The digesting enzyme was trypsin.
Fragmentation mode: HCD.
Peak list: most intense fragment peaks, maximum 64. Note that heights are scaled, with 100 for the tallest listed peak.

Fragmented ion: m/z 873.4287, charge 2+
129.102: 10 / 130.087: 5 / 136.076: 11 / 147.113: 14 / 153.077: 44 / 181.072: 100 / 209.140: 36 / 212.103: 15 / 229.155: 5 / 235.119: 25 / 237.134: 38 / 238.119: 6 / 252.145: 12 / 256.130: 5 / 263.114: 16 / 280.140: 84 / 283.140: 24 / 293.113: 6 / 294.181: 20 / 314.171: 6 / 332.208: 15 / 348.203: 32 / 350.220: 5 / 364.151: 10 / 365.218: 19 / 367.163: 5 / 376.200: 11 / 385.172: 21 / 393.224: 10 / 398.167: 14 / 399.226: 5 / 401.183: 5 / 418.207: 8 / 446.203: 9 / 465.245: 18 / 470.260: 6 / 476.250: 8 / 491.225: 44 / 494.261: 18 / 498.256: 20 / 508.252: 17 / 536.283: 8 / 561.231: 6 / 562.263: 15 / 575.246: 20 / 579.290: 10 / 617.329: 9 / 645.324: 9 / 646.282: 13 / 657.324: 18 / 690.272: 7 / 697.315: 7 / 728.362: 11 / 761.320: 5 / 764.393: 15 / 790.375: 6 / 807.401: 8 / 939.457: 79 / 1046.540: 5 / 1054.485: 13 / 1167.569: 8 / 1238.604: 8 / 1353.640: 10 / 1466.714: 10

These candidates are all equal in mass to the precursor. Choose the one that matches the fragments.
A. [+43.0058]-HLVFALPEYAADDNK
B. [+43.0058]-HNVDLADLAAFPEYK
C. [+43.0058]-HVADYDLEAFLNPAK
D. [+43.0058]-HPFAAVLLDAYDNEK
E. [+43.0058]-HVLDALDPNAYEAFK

E fits best. How many b and y ions does each candidate match? 4 for A, 2 for B, 4 for C, 2 for D and 18 for E.

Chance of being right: 0.99
Assigned peaks:
- 129.10: y_1-H2O
- 130.09: y_1-NH3
- 136.08: imm(Y)
- 147.11: y_1
- 153.08: a_1
- 181.07: b_1
- 212.10: int PN
- 252.15: a_2
- 280.14: b_2
- 283.14: int PNA
- 293.11: int YE
- 294.18: y_2
- 364.15: int AYE
- 365.22: y_3
- 393.22: b_3
- 398.17: int DPNA
- 399.23: int VLDA
- 446.20: int PNAY
- 476.25: y_4-H2O
- 494.26: y_4
- 508.25: b_4
- 575.25: int PNAYE
- 579.29: b_5
- 646.28: int PNAYEA
- 657.32: y_5
- 728.36: y_6
- 807.40: b_7
- 939.46: y_8
- 1054.49: y_9
- 1167.57: y_10
- 1238.60: y_11
- 1353.64: y_12
- 1466.71: y_13